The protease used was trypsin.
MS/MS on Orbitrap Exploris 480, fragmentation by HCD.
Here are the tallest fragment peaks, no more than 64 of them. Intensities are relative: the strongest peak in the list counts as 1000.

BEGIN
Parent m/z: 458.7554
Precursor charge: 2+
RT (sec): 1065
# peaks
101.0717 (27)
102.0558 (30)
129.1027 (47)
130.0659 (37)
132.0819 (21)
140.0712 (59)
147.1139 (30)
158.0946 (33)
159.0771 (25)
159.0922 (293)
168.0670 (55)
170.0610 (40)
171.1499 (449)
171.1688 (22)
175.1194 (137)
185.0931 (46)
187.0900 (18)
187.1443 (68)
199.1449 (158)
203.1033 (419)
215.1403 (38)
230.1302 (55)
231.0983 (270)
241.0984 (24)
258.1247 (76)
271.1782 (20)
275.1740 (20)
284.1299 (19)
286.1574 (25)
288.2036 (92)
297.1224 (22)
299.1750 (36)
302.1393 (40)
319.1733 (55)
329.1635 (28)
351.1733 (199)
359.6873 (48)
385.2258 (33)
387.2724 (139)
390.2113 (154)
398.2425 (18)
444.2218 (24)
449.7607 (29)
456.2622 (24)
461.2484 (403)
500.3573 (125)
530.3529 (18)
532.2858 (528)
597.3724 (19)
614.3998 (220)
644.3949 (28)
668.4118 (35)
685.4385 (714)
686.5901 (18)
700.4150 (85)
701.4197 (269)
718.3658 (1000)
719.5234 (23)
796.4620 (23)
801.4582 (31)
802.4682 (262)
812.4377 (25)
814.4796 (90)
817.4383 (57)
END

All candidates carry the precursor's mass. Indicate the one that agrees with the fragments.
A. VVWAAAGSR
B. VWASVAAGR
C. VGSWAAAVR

Option A: VVWAAAGSR. Matched b and y ion counts: 11 for A, 4 for B and 2 for C.

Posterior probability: 99%
Peak annotations: y(1)-NH3 at 158.0946, Imm-W at 159.0922, a(2) at 171.1499, y(1) at 175.1194, b(2) at 199.1449, int. WA-CO at 230.1302, int. WA at 258.1247, int. VW at 286.1574, y(3) at 319.1733, int. WAA at 329.1635, y(7)-NH3++ at 351.1733, y(7)++ at 359.6873, b(3) at 385.2258, y(4) at 390.2113, y(5)-NH3 at 444.2218, b(4) at 456.2622, y(5) at 461.2484, y(6) at 532.2858, y(7) at 718.3658, y(8) at 817.4383